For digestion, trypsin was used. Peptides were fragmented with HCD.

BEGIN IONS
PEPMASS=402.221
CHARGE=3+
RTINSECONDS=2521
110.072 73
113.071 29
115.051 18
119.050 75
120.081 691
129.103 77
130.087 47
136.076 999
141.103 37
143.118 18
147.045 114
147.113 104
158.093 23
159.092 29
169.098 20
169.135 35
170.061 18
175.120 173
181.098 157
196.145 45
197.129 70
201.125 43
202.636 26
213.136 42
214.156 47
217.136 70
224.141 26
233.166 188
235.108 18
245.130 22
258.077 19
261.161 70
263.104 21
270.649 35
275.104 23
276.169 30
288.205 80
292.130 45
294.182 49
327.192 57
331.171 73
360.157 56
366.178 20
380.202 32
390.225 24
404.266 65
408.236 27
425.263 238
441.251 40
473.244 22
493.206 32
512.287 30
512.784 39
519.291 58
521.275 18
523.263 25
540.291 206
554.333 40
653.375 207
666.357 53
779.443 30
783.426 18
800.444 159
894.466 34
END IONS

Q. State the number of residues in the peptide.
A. The peptide has 9 residues.

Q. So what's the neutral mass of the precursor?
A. The neutral mass is 1203.641 Da, from (m/z − 1.00728) × 3.

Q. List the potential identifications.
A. {"YQLFLDHLR": "very high"}

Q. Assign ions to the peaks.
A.
immonium H 110.072
immonium F 120.081
immonium Y 136.076
y1-NH3 158.093
y1 175.120
y3(2+) 213.136
int. LF-CO 233.166
int. LF 261.161
y4(2+) 270.649
b2-NH3 275.104
y2 288.205
b2 292.130
y5(2+) 327.192
int. LDH 366.178
y3-NH3 408.236
y3 425.263
y8-H2O(2+) 512.287
y8-NH3(2+) 512.784
y4-NH3 523.263
y4 540.291
y5 653.375
y6 800.444

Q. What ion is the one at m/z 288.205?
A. Assignment for m/z 288.205: y2, i.e. the last 2 residues (LR), charge 1+.